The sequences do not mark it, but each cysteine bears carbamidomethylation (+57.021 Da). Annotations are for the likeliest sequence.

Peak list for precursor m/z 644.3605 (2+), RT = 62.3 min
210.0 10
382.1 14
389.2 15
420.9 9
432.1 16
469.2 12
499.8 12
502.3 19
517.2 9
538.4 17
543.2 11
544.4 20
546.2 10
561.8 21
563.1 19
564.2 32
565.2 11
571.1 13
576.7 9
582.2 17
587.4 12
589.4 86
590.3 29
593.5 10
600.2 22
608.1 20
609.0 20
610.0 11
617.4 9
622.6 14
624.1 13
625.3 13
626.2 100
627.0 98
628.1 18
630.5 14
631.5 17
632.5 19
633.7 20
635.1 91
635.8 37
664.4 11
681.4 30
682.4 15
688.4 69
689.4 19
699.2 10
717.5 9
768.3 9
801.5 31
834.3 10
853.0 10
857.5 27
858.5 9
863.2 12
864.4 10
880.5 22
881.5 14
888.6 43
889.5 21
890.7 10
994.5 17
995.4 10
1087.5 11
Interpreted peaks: 389.2 = y3, 502.3 = y4, 589.4 = y5, 688.4 = y6, 801.5 = y7, 888.6 = y8, 1087.5 = y10, 544.4 = y10²⁺, 382.1 = b4-H2O, 469.2 = b5-H2O, 582.2 = b6-H2O, 681.4 = b7-H2O, 768.3 = b8-H2O, 994.5 = b10-H2O, 635.1 = precursor-H2O²⁺, 590.3 = y5 iso1, 682.4 = b7-H2O iso1, 689.4 = y6 iso1, 889.5 = y8 iso1, 995.4 = b10-H2O iso1
Call: EAAQSLVSLIEK - almost certain, 99%
Calculated monoisotopic mass: 1286.7082 Da
Mass error: -1.3 ppm
Share of listed intensity explained: 41%
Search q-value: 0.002
Measured neutral mass: 1286.706 Da
Order not fixed by the main ion series: E1-A2, A3-Q4, I10-K12

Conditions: The enzyme used for digestion was trypsin. Ions fragmented via CID. Fragment masses are of low resolution, good to about 0.5 m/z.